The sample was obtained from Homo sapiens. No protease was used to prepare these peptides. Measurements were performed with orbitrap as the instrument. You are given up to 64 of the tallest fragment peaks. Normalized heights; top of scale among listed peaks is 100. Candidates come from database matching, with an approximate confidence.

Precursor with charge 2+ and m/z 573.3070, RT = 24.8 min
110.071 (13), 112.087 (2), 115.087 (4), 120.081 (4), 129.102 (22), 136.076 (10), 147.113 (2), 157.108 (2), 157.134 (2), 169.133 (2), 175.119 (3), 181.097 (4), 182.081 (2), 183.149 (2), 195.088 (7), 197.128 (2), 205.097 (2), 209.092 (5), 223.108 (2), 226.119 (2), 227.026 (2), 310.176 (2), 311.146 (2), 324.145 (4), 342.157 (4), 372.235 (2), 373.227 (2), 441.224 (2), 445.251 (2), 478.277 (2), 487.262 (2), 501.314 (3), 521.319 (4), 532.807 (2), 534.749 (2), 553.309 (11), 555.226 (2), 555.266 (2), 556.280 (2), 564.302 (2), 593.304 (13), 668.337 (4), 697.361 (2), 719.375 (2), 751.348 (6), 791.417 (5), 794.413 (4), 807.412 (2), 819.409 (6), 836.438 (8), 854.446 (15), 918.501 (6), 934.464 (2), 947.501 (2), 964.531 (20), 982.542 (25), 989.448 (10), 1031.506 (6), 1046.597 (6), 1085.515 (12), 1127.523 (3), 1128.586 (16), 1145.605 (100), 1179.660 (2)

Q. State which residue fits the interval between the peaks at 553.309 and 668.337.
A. Gap 115.028: aspartate (D), residue mass 115.027.

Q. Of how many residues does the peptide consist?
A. Residues: 9.

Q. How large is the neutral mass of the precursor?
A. 1144.599 Da, from (m/z − 1.00728) × 2.

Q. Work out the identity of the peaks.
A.
y1 +Y: 182.08
y2 +K: 310.18
y4 +SR: 553.31
y5 +D: 668.34
b2 +[Gln->pyro-Glu]-QP: 209.09
b4 +LR: 478.28
b5 +D: 593.30
b7 +SR: 836.44
b8 +K: 964.53
y6-NH3: 807.41
b7-NH3: 819.41
b8-NH3: 947.50
a2: 181.10
precursor-H2O++: 564.30
precursor: 1145.61
SRK internal: 372.24
DSRK internal: 487.26
imm. R-NH3: 112.09
imm. Y: 136.08

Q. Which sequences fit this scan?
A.
1. [Gln->pyro-Glu]-QPLRDSRKY (prob. 99%)

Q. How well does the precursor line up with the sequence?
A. Theory gives m/z 573.3067; the error is then +0.5 ppm.

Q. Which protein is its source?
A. Pre-mRNA-processing-splicing factor 8 (PRPF8, Q6P2Q9), residues 211 to 219.